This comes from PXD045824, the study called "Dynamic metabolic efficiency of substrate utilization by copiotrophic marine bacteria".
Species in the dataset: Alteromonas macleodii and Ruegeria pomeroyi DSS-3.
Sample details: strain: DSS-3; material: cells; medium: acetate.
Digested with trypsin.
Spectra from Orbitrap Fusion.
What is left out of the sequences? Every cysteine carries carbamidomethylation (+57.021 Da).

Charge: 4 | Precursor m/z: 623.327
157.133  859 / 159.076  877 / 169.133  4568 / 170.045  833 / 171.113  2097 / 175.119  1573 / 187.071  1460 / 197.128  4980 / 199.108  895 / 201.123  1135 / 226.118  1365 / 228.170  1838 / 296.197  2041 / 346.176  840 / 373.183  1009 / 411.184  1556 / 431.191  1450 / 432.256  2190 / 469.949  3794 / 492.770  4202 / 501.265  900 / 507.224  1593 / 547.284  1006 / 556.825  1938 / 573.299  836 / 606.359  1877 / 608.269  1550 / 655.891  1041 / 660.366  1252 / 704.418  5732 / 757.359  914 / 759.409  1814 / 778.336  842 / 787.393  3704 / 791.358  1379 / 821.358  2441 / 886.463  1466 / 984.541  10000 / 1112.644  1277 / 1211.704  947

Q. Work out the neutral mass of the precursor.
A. The calculation (m/z − 1.00728) × 4 returns 2489.279 Da.

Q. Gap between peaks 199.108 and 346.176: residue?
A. Observed 147.068, residue mass 147.068, matched to phenylalanine (F).

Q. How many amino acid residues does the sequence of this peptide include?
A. 22 residues long.

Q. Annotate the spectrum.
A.
y1+ +R 175.119
y3+ +KE 432.256
y4+ +D 547.284
y5+ +L 660.366
y8+ +PQV 984.541
y9+ +K 1112.644
y9++ 556.825
y10+ +V 1211.704
y10++ 606.359
y11++ +V 655.891
y12++ +P 704.418
y12+++ 469.949
b2+ +TP 199.108
b3+ +F 346.176
b5+ +FD 608.269
b7-H2O+ 778.336
a2+ 171.113
TG internal 159.076
PV-CO internal 169.133
GE internal 187.071
PV internal 197.128
PQ internal 226.118
VK internal 228.170
PVV internal 296.197
PFFD internal 507.224

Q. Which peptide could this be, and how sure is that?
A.
- TPFFDTSTGEPVVKPQVLDKER: 0.99

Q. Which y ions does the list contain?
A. y1, y3, y4, y5, y8, y9, y10, y11 and y12.